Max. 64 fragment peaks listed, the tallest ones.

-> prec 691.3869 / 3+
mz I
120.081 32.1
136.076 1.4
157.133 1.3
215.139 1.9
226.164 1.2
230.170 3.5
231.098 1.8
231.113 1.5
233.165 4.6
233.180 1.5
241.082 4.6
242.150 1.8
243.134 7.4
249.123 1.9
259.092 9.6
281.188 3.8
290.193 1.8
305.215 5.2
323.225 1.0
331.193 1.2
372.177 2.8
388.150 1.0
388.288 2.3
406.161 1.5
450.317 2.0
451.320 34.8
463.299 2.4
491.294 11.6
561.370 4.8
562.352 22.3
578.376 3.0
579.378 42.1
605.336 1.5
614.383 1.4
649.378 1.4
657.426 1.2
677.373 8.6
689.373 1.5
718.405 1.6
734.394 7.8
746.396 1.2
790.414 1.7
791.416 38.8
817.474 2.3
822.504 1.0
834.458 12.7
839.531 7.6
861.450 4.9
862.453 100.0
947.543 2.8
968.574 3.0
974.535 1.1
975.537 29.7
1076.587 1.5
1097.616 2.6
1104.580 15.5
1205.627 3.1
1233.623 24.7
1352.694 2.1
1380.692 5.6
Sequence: [+304.2071]-WWGGAIEEFIQK[+304.2071], probability 99%
Modifications: a TMTpro tag on the N-terminus and a TMTpro tag on K12; Molecular formula: C87[13C]14H148N18[15N]4O24; Calculated monoisotopic mass: 2071.1388 Da; Explained intensity: 91%; Protein: Phospholipase D1 (Pld1, P70496); Location: 318-329; Species: Rattus norvegicus; Observed mass: 2071.139 Da
Fragment matches:
F immonium: 120.081
internal IE-28: 215.139
y1(2+): 226.164
internal EE-28: 231.098
internal EE-18: 241.082
internal IQ: 242.150
internal IE: 243.134
internal EE: 259.092
y2(2+): 290.193
whole tag: 305.215
internal IEE: 372.177
internal EEF-18: 388.150
internal EEF: 406.161
y1: 451.320
a1: 463.299
b1: 491.294
y2-18: 561.370
y2-17: 562.352
y2: 579.378
a2: 649.378
b2: 677.373
b3: 734.394
b4: 791.416
y4-17: 822.504
a5: 834.458
y4: 839.531
b5: 862.453
a6: 947.543
y5: 968.574
b6: 975.537
a7: 1076.587
y6: 1097.616
b7: 1104.580
a8: 1205.627
b8: 1233.623
a9: 1352.694
b9: 1380.692

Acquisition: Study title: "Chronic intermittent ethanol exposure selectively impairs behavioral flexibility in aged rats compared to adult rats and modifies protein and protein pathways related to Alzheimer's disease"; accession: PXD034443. The sample originates from Rattus norvegicus. Proteolysis was carried out with trypsin. Run on Q Exactive HF.